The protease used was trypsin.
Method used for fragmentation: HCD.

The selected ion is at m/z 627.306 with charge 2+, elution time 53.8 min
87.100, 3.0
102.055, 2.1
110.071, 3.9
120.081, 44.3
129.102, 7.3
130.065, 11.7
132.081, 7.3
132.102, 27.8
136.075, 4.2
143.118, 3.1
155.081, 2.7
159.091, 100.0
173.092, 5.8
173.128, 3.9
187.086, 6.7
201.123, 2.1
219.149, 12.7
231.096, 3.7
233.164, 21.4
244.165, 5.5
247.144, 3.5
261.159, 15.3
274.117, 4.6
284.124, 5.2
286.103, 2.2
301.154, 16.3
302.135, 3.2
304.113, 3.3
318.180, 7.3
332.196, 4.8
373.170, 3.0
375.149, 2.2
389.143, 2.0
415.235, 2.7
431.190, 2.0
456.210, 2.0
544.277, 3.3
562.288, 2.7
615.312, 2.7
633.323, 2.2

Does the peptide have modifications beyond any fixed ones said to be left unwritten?
Nope.

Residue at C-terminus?
It is leucine or isoleucine (L/I).

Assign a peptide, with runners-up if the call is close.
* LFATEATSDWL: high

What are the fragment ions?
  102.06 immonium E
  120.08 immonium F
  132.10 y1
  155.08 int. AT-H2O
  159.09 immonium W
  173.09 int. AT
  231.10 int. TE
  233.16 a2
  261.16 b2
  284.12 int. ATE-H2O
  286.10 int. TSD-H2O
  302.14 int. ATE
  304.11 int. TSD
  318.18 y2
  332.20 b3
  373.17 int. ATEA
  375.15 int. ATSD
  389.14 int. SDW
  415.24 b4-H2O
  544.28 b5-H2O
  562.29 b5
  615.31 b6-H2O
  633.32 b6

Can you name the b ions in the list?
b2, b3, b5 and b6.

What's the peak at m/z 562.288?
The peak at m/z 562.288 is b5: the first 5 residues (LFATE), charge 1+.

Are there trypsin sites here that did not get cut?
No missed sites.

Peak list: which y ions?
y1 and y2.